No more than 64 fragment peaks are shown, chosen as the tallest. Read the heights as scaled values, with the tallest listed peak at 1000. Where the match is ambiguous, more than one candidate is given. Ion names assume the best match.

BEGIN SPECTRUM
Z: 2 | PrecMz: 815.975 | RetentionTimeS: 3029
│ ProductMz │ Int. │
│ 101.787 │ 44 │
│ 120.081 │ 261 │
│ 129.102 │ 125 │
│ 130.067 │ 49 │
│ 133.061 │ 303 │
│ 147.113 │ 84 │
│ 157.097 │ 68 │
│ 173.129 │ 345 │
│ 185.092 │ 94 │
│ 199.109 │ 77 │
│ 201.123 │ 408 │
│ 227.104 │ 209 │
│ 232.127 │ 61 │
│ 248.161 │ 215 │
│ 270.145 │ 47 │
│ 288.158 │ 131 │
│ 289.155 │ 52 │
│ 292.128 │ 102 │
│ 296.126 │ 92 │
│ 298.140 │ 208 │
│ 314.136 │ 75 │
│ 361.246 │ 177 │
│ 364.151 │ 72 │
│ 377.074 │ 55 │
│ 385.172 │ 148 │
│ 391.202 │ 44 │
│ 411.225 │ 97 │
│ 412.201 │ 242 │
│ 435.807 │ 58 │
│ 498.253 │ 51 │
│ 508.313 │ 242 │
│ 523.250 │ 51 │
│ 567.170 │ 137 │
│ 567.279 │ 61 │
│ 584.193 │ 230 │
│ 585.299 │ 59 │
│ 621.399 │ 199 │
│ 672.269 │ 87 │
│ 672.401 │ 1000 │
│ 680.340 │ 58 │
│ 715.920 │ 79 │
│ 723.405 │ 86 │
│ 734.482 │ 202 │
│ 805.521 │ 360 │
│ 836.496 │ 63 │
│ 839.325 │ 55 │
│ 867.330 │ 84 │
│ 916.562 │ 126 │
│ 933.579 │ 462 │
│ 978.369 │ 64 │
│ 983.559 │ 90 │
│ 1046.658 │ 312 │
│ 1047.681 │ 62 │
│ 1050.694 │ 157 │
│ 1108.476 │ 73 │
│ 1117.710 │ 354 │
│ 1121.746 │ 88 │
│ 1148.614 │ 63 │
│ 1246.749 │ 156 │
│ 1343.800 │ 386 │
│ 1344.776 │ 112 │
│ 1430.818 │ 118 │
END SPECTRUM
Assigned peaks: y1+ +K at 147.113; y2+ +T at 248.161; y3+ +I at 361.246; y4+ +F at 508.313; y5+ +L at 621.399; y6+ +L at 734.482; y7+ +A at 805.521; y8+ +Q at 933.579; y9+ +L at 1046.658; y10+ +A at 1117.710; y11+ +E at 1246.749; y12+ +P at 1343.800; y12++ at 672.401; y13+ +S at 1430.818; y13++ at 715.920; b2+ +SL at 201.123; b3+ +S at 288.158; y1-H2O+ at 129.102; y8-NH3+ at 916.562; b3-H2O+ at 270.145; b6-H2O+ at 567.279; a2+ at 173.129; internal SP-CO at 157.097; internal SP at 185.092; internal PE-CO at 199.109; internal PE at 227.104; internal SPE-H2O at 296.126; internal PEA at 298.140; internal SPE at 314.136; internal SPEA at 385.172; internal PEAL at 411.225; F immonium at 120.081
Sequence: SLSPEALQALLFITK
Match confidence: near certain, 99%
Competing matches: none
Modified residues: none; Calculated mass: 1629.9342 Da; Bonds covered: 13 of 14; Observed mass: 1629.935 Da

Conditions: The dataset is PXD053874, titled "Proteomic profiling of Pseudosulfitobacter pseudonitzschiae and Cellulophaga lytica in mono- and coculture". Species in the dataset: Cellulophaga lytica and Pseudosulfitobacter pseudonitzschiae. Recorded for this sample: material: cells from agar colonies; medium: RMAR agar (1.2% agar). Digestion protease: trypsin. The peptide ions were fragmented by HCD; the mass spectrometer was Orbitrap Exploris 480.